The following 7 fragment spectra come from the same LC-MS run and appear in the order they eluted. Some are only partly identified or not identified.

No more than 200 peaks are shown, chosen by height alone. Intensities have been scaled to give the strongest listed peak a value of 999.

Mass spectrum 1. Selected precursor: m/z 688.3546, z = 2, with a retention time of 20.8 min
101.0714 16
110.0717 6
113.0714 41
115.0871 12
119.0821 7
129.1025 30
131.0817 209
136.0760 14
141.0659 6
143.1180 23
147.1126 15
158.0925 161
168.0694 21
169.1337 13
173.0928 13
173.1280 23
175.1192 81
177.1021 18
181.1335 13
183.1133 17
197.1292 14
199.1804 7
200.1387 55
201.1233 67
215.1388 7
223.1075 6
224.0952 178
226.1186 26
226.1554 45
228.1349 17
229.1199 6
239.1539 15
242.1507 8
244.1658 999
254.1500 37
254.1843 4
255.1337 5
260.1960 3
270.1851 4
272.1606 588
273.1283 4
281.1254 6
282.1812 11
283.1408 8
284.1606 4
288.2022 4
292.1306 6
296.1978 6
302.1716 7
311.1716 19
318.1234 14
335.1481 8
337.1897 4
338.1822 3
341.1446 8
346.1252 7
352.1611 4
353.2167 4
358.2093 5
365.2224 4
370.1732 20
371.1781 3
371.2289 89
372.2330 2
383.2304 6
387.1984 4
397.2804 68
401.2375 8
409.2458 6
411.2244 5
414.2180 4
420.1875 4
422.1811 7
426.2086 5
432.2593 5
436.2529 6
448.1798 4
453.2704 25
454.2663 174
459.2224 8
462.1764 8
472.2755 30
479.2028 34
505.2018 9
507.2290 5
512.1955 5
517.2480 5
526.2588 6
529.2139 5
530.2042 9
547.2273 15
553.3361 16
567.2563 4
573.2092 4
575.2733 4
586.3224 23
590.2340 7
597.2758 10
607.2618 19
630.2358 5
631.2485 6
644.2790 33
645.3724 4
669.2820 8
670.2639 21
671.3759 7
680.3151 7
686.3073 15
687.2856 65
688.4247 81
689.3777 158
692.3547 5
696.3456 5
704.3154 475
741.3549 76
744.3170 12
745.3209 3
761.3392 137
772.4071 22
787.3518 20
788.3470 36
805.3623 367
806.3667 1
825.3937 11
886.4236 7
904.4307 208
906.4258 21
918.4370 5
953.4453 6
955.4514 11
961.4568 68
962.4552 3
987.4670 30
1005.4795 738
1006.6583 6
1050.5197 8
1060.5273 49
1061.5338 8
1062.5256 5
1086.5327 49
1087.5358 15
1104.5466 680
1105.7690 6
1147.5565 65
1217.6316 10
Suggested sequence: (cam)-TLVTVTPQGSC(cam)R
Chance of being right: 0.80
Alternative assignments: none of these, probability 0.20
Interpreted peaks:
- immonium Q, 101.0714
- a1, 131.0817
- y1-NH3, 158.0925
- int. VT-CO, 173.1280
- y1, 175.1192
- int. VT-H2O, 183.1133
- int. VT, 201.1233
- int. PQ, 226.1186
- a2, 244.1658
- b2-H2O, 254.1500
- b2, 272.1606
- int. PQG, 283.1408
- int. TVT-H2O, 284.1606
- int. TVT, 302.1716
- y2-NH3, 318.1234
- y2, 335.1481
- b3-H2O, 353.2167
- int. PQGS, 370.1732
- int. PQGS M+1, 371.1781
- b3, 371.2289
- b3 M+1, 372.2330
- int. VTVT, 401.2375
- y3, 422.1811
- b4-H2O, 454.2663
- y4-NH3, 462.1764
- b4, 472.2755
- y4, 479.2028
- int. PQGSC(cam), 530.2042
- b5-H2O, 553.3361
- y5-NH3, 590.2340
- y5, 607.2618
- y6-H2O, 686.3073
- y6, 704.3154
- y7-H2O, 787.3518
- y7, 805.3623
- y7 M+1, 806.3667
- y8-H2O, 886.4236
- y8, 904.4307
- y9-H2O, 987.4670
- y9, 1005.4795
- y10-H2O, 1086.5327
- y10-H2O M+1, 1087.5358
- y10, 1104.5466
- y11, 1217.6316

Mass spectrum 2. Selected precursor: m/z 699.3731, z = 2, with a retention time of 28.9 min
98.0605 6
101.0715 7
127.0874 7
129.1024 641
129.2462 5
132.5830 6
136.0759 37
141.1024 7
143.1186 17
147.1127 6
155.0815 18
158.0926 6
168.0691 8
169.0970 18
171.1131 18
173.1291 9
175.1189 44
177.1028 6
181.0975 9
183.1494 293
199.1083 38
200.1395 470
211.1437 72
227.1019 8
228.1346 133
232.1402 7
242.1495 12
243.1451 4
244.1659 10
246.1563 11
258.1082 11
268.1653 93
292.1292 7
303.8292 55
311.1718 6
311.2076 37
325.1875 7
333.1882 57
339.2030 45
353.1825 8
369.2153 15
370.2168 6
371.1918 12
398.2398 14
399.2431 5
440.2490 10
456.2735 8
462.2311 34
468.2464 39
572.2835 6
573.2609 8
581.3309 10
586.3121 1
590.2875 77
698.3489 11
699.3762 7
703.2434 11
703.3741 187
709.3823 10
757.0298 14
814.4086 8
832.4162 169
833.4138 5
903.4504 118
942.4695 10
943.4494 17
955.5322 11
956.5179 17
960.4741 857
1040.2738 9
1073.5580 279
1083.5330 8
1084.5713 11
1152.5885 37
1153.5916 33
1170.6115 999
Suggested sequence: (cam)-VAPLGAELQESAR
Chance of being right: 0.70
Alternative assignments: none of these, probability 0.30
Interpreted peaks:
- immonium Q, 101.0715
- a1, 129.1024
- int. AP-CO, 141.1024
- int. LG-CO, 143.1186
- y1-NH3, 158.0926
- int. AP, 169.0970
- int. LG, 171.1131
- y1, 175.1189
- int. PL-CO, 183.1494
- a2, 200.1395
- int. PL, 211.1437
- b2, 228.1346
- int. LQ, 242.1495
- y2, 246.1563
- int. QE, 258.1082
- int. PLG, 268.1653
- b3, 325.1875
- y3, 333.1882
- int. APLG, 339.2030
- int. ELQ-H2O, 353.1825
- int. ELQ, 371.1918
- y4, 462.2311
- int. PLGAE, 468.2464
- y5-H2O, 572.2835
- y5-NH3, 573.2609
- int. PLGAEL, 581.3309
- y5, 590.2875
- precursor^2+, 699.3762
- y6, 703.3741
- y7-H2O, 814.4086
- y7, 832.4162
- y7 M+1, 833.4138
- y8, 903.4504
- y9-H2O, 942.4695
- y9-NH3, 943.4494
- y9, 960.4741
- y10, 1073.5580
- b11, 1152.5885
- b11 M+1, 1153.5916
- y11, 1170.6115

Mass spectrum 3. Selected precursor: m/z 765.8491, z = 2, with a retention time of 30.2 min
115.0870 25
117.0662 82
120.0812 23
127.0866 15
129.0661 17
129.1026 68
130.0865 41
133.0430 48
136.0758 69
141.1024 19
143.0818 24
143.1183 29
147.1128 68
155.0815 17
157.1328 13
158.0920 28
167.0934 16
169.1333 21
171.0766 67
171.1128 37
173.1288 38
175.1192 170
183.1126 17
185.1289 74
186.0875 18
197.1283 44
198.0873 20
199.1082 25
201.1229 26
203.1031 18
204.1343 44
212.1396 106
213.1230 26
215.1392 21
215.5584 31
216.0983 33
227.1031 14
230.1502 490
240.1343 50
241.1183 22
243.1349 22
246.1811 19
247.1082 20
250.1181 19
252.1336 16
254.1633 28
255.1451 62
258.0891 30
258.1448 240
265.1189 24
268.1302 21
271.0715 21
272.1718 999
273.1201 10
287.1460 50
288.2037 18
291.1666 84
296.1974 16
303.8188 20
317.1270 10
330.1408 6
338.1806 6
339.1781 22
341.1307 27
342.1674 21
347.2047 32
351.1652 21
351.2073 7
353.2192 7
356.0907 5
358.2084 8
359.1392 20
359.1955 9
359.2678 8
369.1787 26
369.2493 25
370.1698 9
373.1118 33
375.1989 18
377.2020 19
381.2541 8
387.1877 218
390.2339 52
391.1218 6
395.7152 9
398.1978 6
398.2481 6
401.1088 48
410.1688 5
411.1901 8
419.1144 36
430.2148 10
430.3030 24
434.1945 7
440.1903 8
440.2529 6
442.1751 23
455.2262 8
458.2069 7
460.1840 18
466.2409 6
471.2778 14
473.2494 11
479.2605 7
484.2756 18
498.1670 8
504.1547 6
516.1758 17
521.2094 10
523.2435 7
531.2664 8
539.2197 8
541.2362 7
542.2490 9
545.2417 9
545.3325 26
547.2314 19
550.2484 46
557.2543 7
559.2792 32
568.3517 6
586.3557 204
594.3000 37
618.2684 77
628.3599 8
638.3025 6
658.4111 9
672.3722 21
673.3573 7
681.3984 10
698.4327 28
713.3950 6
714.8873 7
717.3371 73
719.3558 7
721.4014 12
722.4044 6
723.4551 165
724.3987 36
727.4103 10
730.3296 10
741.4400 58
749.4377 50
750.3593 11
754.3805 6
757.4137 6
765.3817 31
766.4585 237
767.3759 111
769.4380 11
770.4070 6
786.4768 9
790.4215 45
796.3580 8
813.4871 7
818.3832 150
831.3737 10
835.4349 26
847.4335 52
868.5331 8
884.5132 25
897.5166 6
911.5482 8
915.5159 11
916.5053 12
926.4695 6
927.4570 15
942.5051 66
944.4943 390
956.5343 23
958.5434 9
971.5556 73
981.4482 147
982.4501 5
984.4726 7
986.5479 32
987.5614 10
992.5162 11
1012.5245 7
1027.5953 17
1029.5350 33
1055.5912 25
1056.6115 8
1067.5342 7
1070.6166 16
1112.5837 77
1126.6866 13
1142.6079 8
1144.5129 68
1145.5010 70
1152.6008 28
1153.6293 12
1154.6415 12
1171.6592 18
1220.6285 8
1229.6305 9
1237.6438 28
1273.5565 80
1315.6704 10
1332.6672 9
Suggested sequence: (cam)-SLEYYTVAC(cam)DPR
Chance of being right: 0.70
Alternative assignments: none of these, probability 0.30
Interpreted peaks:
- a1, 117.0662
- immonium C(cam), 133.0430
- immonium Y, 136.0758
- int. VA-CO, 143.1183
- y1-NH3, 158.0920
- int. VA, 171.1128
- int. TV-CO, 173.1288
- y1, 175.1192
- int. TV-H2O, 183.1126
- int. TV, 201.1229
- int. LE-CO, 215.1392
- a2, 230.1502
- b2-H2O, 240.1343
- int. LE, 243.1349
- int. YT-H2O, 247.1082
- y2-H2O, 254.1633
- y2-NH3, 255.1451
- b2, 258.1448
- int. YT, 265.1189
- y2, 272.1718
- a3, 359.1955
- b3-H2O, 369.1787
- y3-NH3, 370.1698
- b3, 387.1877
- y4, 547.2314
- b4, 550.2484
- y5, 618.2684
- y6, 717.3371
- b6-H2O, 796.3580
- y7, 818.3832
- y8, 981.4482
- y8 M+1, 982.4501
- b8, 984.4726
- y10, 1273.5565

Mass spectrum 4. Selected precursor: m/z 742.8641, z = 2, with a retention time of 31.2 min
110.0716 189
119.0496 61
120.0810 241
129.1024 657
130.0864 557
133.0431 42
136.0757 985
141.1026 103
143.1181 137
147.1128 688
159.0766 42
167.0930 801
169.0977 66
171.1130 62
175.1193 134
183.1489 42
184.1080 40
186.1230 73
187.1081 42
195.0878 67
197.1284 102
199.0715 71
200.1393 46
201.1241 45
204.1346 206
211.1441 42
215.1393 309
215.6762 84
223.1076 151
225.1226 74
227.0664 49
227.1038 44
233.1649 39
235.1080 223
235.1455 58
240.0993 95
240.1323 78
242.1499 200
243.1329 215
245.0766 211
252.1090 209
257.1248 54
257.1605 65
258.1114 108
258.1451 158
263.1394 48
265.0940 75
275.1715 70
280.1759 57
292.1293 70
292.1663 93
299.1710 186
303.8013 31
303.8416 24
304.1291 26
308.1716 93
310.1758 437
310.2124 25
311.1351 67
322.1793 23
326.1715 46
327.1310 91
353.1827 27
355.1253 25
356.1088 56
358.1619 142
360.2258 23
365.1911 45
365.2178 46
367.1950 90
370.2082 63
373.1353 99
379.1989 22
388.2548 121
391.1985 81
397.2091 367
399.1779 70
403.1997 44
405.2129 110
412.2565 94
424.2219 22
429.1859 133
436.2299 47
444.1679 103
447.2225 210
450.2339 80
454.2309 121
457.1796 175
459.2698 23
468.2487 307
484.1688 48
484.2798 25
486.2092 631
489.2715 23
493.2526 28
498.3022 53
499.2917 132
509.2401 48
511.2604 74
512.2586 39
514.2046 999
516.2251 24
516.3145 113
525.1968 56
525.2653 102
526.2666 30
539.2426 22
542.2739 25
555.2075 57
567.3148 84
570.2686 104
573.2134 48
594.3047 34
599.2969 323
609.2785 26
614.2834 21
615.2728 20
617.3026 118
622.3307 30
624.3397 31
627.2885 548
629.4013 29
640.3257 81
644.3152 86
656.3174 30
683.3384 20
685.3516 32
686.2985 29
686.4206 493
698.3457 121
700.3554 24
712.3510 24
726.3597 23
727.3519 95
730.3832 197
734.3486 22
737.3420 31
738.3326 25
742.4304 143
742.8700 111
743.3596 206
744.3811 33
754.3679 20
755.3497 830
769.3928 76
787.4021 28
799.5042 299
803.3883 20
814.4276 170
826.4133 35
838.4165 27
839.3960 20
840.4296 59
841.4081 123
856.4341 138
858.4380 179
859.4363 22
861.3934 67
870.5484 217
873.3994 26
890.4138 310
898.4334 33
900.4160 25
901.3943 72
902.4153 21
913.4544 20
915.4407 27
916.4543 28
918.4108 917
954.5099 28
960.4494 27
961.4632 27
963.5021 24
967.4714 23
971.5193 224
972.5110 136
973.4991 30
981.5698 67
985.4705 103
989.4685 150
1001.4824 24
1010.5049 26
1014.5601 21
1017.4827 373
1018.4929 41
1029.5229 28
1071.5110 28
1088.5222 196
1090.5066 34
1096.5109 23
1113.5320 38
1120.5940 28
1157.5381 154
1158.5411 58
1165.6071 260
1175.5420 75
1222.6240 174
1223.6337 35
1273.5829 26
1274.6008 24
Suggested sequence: DFGH(cam)IQYVASYK
Chance of being right: 0.65
Alternative assignments: (cam)-DFGHIQYVASYK, probability 0.10; none of these, probability 0.25
Interpreted peaks (top candidate):
- immonium H, 110.0716
- immonium F, 120.0810
- y1-H2O, 129.1024
- y1-NH3, 130.0864
- immonium Y, 136.0757
- int. VA-CO, 143.1181
- y1, 147.1128
- int. AS, 159.0766
- int. VA, 171.1130
- a2, 235.1080
- int. YV-CO, 235.1455
- int. IQ, 242.1499
- int. GH(cam), 252.1090
- int. VAS, 258.1451
- int. YV, 263.1394
- int. H(cam)I-CO, 280.1759
- a3, 292.1293
- y2-H2O, 292.1663
- int. H(cam)I, 308.1716
- y2, 310.1758
- int. GH(cam)I, 365.1911
- y3-H2O, 379.1989
- int. QYV, 391.1985
- y3, 397.2091
- int. FGH(cam), 399.1779
- int. IQY, 405.2129
- int. H(cam)IQ, 436.2299
- y4-H2O, 450.2339
- y4, 468.2487
- a4, 486.2092
- int. GH(cam)IQ, 493.2526
- b8^2+, 509.2401
- int. FGH(cam)I, 512.2586
- b4, 514.2046
- y5, 567.3148
- a5, 599.2969
- b5-H2O, 609.2785
- b5, 627.2885
- y11^2+, 685.3516
- a6, 727.3519
- y6, 730.3832
- precursor-NH3^2+, 734.3486
- b6-H2O, 737.3420
- b6, 755.3497
- y7-H2O, 840.4296
- y7-NH3, 841.4081
- y7, 858.4380
- y7 M+1, 859.4363
- a7, 890.4138
- b7-NH3, 901.3943
- b7, 918.4108
- y8, 971.5193
- b8, 1017.4827
- b8 M+1, 1018.4929
- b9, 1088.5222
- b10-H2O, 1157.5381
- b10-H2O M+1, 1158.5411
- y9, 1165.6071
- b10, 1175.5420
- y10, 1222.6240
- y10 M+1, 1223.6337

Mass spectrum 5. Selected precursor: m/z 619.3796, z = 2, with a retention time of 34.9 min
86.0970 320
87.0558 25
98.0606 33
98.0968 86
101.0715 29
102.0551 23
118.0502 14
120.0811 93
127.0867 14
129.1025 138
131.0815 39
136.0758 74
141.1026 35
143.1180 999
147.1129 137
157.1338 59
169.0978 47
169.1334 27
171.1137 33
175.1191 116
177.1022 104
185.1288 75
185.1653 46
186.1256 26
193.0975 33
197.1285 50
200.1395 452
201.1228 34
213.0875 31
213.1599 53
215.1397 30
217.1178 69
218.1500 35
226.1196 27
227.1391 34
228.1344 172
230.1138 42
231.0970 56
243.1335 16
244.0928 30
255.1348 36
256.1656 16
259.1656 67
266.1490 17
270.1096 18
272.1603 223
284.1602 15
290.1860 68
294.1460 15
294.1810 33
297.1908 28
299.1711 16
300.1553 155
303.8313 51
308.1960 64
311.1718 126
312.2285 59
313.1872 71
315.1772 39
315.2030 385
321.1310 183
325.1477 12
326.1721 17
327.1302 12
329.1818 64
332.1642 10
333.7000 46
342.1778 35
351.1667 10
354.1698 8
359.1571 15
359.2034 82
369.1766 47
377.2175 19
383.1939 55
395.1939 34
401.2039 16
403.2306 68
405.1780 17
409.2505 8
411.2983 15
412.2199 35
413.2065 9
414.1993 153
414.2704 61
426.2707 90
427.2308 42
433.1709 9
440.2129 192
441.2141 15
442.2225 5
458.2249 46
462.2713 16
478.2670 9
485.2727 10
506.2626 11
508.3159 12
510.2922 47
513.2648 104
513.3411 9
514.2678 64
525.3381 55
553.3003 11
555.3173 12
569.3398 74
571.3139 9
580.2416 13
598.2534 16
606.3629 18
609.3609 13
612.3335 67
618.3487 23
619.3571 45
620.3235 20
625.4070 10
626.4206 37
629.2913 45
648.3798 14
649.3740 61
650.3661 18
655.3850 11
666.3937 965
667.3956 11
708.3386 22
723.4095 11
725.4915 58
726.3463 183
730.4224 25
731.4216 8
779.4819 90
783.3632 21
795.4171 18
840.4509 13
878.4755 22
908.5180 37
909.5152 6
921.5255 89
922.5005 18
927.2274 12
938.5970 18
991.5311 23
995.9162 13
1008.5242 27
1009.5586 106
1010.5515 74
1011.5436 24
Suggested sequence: (cam)-IENVVLVVPAK
Chance of being right: 0.90
Calculated monoisotopic mass: 1236.7442 Da; Mass error: +0.4 ppm
Interpreted peaks:
- immonium L/I, 86.0970
- immonium N, 87.0558
- immonium E, 102.0551
- y1-H2O, 129.1025
- a1, 143.1180
- y1, 147.1129
- b1, 171.1137
- y2-H2O, 200.1395
- y2-NH3, 201.1228
- y2, 218.1500
- a2, 272.1603
- y3-H2O, 297.1908
- b2, 300.1553
- int. VVL, 312.2285
- int. NVV, 313.1872
- y3, 315.2030
- int. VVLV, 411.2983
- b3, 414.1993
- y4, 414.2704
- int. NVVL, 426.2707
- a4, 485.2727
- b4, 513.2648
- y5, 513.3411
- b4 M+1, 514.2678
- b5, 612.3335
- y6, 626.4206
- y7, 725.4915
- y9, 938.5970

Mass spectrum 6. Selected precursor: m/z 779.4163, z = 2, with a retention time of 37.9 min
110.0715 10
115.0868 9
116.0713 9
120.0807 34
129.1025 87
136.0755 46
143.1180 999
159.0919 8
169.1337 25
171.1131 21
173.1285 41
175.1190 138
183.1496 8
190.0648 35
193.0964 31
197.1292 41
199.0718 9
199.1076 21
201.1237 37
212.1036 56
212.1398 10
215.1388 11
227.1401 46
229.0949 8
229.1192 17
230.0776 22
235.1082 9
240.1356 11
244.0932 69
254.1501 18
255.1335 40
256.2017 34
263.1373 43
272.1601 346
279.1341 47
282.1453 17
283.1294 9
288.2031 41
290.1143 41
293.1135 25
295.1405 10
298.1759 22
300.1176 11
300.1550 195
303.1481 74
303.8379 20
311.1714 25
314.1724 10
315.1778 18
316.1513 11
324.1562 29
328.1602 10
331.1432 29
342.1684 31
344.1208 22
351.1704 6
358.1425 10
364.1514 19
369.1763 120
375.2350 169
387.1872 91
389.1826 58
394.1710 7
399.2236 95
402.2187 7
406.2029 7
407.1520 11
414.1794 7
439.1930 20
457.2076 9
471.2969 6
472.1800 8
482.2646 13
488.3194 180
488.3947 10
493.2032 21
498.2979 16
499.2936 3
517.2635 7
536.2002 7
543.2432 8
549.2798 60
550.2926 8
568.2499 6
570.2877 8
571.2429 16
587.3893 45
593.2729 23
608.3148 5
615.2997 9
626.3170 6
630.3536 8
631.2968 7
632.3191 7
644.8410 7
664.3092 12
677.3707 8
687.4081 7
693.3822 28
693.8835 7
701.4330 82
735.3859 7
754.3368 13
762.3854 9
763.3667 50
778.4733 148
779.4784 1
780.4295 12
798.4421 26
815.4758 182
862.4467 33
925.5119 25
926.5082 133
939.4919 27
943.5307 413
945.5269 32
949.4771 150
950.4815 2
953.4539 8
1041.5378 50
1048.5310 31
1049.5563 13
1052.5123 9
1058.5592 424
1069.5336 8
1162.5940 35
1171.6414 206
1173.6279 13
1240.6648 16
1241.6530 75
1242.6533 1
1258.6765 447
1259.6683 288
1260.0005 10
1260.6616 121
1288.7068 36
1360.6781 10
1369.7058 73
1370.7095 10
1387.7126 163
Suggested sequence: (cam)-LESLDQNNVLSIR
Chance of being right: 0.75
Alternative assignments: none of these, probability 0.25
Interpreted peaks:
- a1, 143.1180
- b1, 171.1131
- int. SL-CO, 173.1285
- y1, 175.1190
- int. SL, 201.1237
- int. NN, 229.0949
- int. LD, 229.1192
- int. DQ, 244.0932
- a2, 272.1601
- b2-H2O, 282.1453
- y2, 288.2031
- b2, 300.1550
- int. SLD, 316.1513
- int. NNV, 328.1602
- b3-H2O, 369.1763
- y3, 375.2350
- b3, 387.1872
- y4-NH3, 471.2969
- int. DQNN, 472.1800
- b4-H2O, 482.2646
- y4, 488.3194
- y5, 587.3893
- b5, 615.2997
- y6, 701.4330
- y7-NH3, 798.4421
- y7, 815.4758
- y8-H2O, 925.5119
- y8-NH3, 926.5082
- y8, 943.5307
- y9-NH3, 1041.5378
- y9, 1058.5592
- y10, 1171.6414
- y11-H2O, 1240.6648
- y11-NH3, 1241.6530
- y11-NH3 M+1, 1242.6533
- y11, 1258.6765
- y12-H2O, 1369.7058
- y12-H2O M+1, 1370.7095
- y12, 1387.7126

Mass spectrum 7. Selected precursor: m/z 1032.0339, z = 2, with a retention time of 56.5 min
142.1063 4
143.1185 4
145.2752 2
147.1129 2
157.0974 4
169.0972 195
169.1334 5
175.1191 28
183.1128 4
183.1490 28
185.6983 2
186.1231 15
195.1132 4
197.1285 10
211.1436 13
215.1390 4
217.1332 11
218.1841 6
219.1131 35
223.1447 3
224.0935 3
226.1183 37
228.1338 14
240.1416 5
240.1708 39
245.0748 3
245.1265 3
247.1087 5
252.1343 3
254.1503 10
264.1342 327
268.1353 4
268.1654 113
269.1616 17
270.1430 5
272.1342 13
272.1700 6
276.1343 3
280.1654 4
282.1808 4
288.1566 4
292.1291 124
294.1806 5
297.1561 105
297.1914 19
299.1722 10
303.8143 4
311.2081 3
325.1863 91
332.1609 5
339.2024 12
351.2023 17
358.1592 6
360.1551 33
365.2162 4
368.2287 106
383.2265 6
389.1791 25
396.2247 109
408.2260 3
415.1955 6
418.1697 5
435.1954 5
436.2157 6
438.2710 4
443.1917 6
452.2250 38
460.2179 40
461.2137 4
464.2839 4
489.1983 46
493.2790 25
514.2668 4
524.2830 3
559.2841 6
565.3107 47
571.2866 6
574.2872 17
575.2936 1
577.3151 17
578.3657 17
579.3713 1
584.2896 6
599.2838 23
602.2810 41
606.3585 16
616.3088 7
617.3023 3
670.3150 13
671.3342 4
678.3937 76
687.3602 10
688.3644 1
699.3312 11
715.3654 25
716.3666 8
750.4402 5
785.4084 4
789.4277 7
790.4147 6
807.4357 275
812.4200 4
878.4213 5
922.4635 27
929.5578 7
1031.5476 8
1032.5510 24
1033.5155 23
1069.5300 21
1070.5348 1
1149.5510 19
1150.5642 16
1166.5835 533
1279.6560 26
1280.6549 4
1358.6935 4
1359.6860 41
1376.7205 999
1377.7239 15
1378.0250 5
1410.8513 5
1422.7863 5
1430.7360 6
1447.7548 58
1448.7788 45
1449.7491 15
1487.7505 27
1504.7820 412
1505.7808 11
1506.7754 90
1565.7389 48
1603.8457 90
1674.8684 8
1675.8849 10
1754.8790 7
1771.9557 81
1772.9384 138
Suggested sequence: (cam)-AYPAVGAPIPFDEILYNR
Chance of being right: 0.65
Alternative assignments: none of these, probability 0.35
Interpreted peaks:
- int. VG, 157.0974
- int. PA, 169.0972
- y1, 175.1191
- int. PI-CO, 183.1490
- int. PI, 211.1436
- int. PF-CO, 217.1332
- int. GAP, 226.1183
- int. AVG, 228.1338
- int. DE, 245.0748
- int. PF, 245.1265
- a2, 264.1342
- int. PAV, 268.1654
- y2-NH3, 272.1342
- int. API, 282.1808
- b2, 292.1291
- int. AVGA, 299.1722
- int. PAVG, 325.1863
- int. YPA, 332.1609
- int. GAPI, 339.2024
- int. DEI, 358.1592
- int. PFD, 360.1551
- b3, 389.1791
- int. PAVGA, 396.2247
- y3-NH3, 435.1954
- y3, 452.2250
- b4, 460.2179
- int. PFDE, 489.1983
- int. PAVGAP, 493.2790
- b5, 559.2841
- y4, 565.3107
- int. PFDEI, 602.2810
- b6, 616.3088
- y5, 678.3937
- int. PIPFDE, 699.3312
- int. PFDEIL, 715.3654
- int. PFDEIL M+1, 716.3666
- y6-H2O, 789.4277
- y6-NH3, 790.4147
- y6, 807.4357
- y7, 922.4635
- y8, 1069.5300
- y8 M+1, 1070.5348
- y9-NH3, 1149.5510
- y9-NH3 M+1, 1150.5642
- y9, 1166.5835
- y10, 1279.6560
- y10 M+1, 1280.6549
- y11-NH3, 1359.6860
- y11, 1376.7205
- y11 M+1, 1377.7239
- y12-NH3, 1430.7360
- y12, 1447.7548
- y13-NH3, 1487.7505
- y13, 1504.7820
- y13 M+1, 1505.7808
- y14, 1603.8457

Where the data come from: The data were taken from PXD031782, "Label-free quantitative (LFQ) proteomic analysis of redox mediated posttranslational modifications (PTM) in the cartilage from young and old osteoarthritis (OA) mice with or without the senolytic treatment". Origin (species): Mus musculus. The study asks whether intra-articular senolytic treatment (UBX0101, a p53/MDM2 interaction inhibitor) changes oxidative post-translational modifications (advanced glycation and lipoxidation end products) and protein abundance in knee joint cartilage of young and aged mice with surgically induced osteoarthritis. Young (10 week) and aged (19 month) male mice received anterior cruciate ligament transection and then vehicle or UBX0101 injections, and cartilage proteins were analysed by label-free proteomics. The sample: strain: C57BL/6; material: knee joint cartilage; health: osteoarthritis (anterior cruciate ligament transection). Digestion of the proteins employed trypsin. Tandem mass spectra were obtained on Q Exactive HF.